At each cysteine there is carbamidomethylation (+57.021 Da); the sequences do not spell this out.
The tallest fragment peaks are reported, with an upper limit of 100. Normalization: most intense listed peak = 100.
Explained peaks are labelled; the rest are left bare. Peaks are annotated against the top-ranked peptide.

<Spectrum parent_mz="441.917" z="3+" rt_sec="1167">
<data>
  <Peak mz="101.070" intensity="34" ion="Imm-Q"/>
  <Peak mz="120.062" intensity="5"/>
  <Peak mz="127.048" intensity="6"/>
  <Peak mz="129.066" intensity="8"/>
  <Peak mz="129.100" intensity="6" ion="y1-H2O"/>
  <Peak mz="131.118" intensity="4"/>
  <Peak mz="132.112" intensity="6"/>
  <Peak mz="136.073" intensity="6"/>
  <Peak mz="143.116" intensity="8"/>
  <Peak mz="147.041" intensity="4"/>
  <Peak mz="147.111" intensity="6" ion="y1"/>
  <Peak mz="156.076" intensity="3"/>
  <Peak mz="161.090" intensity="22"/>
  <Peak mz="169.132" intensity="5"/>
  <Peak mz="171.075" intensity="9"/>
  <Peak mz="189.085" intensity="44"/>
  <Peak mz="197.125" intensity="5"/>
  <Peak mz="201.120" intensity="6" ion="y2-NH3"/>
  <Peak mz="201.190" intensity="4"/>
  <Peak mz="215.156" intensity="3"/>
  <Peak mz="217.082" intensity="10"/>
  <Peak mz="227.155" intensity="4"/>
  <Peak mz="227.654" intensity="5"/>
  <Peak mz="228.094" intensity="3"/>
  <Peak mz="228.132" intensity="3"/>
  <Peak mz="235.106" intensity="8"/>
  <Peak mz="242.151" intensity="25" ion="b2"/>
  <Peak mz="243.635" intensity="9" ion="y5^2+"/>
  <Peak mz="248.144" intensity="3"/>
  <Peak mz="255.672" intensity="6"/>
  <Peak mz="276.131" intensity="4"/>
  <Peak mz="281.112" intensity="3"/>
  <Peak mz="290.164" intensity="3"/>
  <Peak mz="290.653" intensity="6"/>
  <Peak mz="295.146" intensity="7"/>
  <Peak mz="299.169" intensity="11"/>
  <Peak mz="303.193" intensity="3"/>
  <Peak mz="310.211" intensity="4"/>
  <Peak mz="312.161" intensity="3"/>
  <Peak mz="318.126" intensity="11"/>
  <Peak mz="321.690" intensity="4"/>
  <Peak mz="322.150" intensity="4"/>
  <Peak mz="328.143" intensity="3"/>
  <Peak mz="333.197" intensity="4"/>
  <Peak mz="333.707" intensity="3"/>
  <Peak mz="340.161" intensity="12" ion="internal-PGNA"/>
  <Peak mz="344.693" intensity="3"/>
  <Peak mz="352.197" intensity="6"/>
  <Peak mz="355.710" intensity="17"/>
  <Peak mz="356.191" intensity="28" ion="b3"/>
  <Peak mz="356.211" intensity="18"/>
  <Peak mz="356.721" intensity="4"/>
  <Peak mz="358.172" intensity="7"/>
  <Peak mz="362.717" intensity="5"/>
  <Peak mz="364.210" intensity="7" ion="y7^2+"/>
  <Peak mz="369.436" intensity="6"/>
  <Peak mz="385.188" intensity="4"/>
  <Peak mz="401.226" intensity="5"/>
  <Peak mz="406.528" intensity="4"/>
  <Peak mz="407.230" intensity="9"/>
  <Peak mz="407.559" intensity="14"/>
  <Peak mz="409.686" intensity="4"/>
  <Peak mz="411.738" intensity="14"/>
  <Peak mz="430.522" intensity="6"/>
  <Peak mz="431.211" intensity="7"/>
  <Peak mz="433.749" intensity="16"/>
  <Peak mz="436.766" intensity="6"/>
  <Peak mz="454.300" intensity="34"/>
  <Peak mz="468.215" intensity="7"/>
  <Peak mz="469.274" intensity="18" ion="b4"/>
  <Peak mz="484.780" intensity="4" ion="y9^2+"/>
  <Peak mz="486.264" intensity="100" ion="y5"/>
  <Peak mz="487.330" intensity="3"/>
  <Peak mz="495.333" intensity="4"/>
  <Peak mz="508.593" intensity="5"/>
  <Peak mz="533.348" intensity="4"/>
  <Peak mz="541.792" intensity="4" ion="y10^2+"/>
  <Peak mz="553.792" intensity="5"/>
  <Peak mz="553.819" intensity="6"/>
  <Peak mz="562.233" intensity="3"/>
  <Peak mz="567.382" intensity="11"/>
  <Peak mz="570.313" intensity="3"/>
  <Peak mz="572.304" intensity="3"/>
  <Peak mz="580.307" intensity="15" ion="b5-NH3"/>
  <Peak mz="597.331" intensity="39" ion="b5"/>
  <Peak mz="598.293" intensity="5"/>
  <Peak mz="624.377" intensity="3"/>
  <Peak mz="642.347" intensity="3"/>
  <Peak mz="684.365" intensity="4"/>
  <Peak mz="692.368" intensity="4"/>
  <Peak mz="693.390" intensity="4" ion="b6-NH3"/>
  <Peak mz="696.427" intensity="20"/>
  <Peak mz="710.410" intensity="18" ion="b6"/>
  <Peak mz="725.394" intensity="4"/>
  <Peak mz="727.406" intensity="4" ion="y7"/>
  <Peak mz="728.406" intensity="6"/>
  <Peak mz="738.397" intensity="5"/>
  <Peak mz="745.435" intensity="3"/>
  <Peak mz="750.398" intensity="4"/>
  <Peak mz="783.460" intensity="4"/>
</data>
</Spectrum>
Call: LQNLQLQPGNAK (99%)
Chemical formula: C57H98N18O18; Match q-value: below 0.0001; Order not fixed by the main ion series: L1-Q2, P8-A11

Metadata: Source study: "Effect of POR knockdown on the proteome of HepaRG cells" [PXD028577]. organism=Homo sapiens. The sample: strain: HepaRG; material: differentiated HepaRG cells; genotype: vector control. The proteins were cleaved with trypsin. Which instrument? 6550 iFunnel Q-TOF LC/MS.